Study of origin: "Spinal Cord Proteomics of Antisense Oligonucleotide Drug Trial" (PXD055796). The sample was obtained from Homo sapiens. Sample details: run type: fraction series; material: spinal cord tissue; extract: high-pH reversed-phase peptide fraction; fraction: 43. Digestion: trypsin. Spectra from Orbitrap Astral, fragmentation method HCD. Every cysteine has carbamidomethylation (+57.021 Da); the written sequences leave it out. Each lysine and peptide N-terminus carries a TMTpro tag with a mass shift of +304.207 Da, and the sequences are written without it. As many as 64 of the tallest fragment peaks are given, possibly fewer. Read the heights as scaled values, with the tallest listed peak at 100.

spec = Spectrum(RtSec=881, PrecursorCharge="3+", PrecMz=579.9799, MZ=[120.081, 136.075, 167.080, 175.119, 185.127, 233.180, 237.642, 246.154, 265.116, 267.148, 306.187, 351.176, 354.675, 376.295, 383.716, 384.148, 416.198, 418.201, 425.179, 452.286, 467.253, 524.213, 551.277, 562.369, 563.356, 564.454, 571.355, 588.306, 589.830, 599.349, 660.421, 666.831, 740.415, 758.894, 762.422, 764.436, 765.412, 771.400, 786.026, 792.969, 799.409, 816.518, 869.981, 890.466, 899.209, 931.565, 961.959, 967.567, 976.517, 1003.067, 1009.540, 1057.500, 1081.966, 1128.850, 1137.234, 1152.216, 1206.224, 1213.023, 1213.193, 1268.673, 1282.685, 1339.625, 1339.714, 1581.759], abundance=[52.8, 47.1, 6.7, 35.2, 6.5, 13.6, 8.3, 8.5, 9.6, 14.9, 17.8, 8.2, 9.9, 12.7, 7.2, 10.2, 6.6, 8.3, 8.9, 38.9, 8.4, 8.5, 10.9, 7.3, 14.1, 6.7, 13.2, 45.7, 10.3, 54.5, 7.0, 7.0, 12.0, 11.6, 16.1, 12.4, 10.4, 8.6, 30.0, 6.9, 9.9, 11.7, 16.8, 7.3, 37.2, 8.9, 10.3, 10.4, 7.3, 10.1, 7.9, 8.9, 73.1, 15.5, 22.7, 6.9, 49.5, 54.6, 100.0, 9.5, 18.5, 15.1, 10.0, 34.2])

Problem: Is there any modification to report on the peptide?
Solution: No.

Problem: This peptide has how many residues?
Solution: Residue count: 11.

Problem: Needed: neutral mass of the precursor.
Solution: 1736.918 Da. Working: subtract the proton mass 1.00728 from the m/z, then multiply by 3.

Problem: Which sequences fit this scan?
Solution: FFYQFLLGNER (prob. 99%)

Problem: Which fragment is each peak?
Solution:
* 120.081 = imm F
* 136.075 = imm Y
* 175.119 = y(1)
* 418.201 = y(3)
* 452.286 = b(1)
* 571.355 = a(2)
* 588.306 = y(5)
* 599.349 = b(2)
* 762.422 = b(3)
* 890.466 = b(4)
* 976.517 = y(8)

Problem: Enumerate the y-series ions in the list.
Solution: y1, y3, y5 and y8.

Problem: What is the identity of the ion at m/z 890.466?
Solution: m/z 890.466 represents b(4), namely the first 4 residues (FFYQ), charge 1+.

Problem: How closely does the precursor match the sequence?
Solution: The m/z calculates to 579.9810, so the error is -1.8 ppm.

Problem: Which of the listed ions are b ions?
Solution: b1, b2, b3 and b4.